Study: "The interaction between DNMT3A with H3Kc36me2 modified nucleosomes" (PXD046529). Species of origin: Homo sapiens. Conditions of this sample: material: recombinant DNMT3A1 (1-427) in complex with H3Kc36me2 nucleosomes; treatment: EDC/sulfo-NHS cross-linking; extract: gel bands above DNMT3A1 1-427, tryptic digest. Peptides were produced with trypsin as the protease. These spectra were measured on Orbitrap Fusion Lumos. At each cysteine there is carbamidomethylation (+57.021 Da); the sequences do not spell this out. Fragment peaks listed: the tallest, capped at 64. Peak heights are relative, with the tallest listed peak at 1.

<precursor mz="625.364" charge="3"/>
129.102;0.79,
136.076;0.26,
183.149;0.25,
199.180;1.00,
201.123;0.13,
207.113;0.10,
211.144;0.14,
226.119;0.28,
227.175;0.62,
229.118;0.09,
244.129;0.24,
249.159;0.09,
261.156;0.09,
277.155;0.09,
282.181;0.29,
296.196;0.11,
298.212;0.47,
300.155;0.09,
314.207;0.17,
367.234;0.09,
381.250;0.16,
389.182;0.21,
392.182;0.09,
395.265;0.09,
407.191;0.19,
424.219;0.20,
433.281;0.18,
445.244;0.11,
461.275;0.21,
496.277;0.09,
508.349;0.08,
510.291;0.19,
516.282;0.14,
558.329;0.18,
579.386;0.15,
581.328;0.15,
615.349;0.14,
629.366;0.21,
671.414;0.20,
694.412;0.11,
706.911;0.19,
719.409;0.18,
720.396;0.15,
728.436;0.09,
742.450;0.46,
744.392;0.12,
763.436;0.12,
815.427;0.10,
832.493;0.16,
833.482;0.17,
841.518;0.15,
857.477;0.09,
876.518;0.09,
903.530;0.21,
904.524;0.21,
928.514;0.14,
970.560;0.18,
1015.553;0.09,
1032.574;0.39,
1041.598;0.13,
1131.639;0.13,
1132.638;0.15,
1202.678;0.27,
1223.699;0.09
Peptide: unidentified